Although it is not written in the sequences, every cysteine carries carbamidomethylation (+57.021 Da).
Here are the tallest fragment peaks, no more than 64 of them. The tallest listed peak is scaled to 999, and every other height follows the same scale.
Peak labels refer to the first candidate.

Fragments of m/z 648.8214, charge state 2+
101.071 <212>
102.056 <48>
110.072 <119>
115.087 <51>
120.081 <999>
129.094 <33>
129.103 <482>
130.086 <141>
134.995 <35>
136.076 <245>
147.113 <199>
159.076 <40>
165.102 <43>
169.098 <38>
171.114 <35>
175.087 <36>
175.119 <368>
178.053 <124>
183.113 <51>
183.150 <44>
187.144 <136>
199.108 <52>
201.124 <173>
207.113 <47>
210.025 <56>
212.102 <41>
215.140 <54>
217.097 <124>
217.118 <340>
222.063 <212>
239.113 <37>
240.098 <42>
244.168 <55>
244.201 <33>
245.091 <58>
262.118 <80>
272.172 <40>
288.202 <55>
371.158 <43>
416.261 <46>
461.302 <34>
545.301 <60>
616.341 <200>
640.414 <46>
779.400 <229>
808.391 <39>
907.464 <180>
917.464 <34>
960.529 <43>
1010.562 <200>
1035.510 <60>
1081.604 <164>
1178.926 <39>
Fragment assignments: 101.071 immonium Q, 102.056 immonium E, 120.081 immonium F, 136.076 immonium Y, 175.119 y1, 245.091 b2-NH3, 262.118 b2, 288.202 y2, 416.261 y3, 545.301 y4, 616.341 y5, 779.400 y6, 907.464 y7, 1035.510 y8
Sequence: FNQQYAEQLR [99%]
Modified residues: none
Elemental formula: C57H85N17O18
Theoretical neutral mass: 1295.6258 Da
Bonds covered: 8 of 9
Observed mass: 1295.628 Da

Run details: Sample origin: Homo sapiens. The sample: material: colon tissue; method: LC-MS/MS, Q Exactive HF. Method used for fragmentation: HCD.